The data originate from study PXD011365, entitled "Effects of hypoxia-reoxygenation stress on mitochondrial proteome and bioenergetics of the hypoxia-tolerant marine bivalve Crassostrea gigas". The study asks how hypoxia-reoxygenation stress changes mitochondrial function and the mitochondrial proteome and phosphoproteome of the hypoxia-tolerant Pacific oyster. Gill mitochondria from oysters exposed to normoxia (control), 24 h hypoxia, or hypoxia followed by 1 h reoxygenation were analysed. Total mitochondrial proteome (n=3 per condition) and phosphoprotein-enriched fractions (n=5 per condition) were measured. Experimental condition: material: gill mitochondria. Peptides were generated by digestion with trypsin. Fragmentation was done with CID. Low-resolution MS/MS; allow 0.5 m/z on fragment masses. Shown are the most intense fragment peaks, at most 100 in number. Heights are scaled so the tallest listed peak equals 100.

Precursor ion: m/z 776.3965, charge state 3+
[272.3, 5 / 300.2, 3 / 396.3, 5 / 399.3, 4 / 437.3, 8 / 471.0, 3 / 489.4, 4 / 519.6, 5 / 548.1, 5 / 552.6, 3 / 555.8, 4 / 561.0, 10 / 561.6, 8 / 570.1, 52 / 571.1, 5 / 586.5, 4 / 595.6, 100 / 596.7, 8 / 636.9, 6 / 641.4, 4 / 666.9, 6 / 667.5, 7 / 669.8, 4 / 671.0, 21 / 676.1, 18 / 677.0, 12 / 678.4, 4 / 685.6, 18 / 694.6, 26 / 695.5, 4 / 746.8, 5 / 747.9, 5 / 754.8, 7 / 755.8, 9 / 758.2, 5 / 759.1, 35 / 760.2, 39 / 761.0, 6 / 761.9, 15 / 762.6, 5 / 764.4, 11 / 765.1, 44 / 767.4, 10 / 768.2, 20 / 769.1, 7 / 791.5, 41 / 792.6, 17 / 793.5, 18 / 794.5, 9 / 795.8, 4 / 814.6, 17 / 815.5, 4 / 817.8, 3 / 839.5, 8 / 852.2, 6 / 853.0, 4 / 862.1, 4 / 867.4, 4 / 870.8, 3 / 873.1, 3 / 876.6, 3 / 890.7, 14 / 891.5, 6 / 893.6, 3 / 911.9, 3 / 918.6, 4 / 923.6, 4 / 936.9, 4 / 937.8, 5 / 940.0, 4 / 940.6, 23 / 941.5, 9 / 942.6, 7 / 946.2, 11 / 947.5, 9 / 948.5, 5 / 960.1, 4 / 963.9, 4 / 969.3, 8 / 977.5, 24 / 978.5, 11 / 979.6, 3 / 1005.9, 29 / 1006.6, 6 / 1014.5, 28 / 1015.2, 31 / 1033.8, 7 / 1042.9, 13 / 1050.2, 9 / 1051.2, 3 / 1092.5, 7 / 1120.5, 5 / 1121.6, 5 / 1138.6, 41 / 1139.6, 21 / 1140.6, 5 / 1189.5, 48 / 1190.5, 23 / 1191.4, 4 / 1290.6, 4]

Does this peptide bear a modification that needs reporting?
None.

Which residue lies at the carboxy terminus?
K = lysine.

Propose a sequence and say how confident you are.
* WIHKLDFPTPDWPMATFPK - 99%

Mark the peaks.
- y7, 791.5
- y8, 977.5
- y9, 1092.5
- y10, 1189.5
- y10++, 595.6
- y12++, 694.6
- y13++, 768.2
- y16++, 946.2
- y17++, 1014.5
- b2, 300.2
- b3, 437.3
- b5, 678.4
- b6, 793.5
- b7, 940.6
- b9, 1138.6
- b9++, 570.1
- b11++, 676.1
- b15++, 918.6
- b17++, 1042.9
- y12-H2O++, 685.6
- y13-H2O++, 759.1
- b9-H2O++, 561.0
- b12-H2O++, 760.2
- a2, 272.3
- y7 iso1, 792.6
- b6 iso1, 794.5
- b7 iso1, 941.5
- y8 iso1, 978.5
- b9 iso1, 1139.6
- y10 iso1, 1190.5

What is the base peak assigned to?
m/z 595.6: y10++, the last 10 residues (PDWPMATFPK), charge 2+.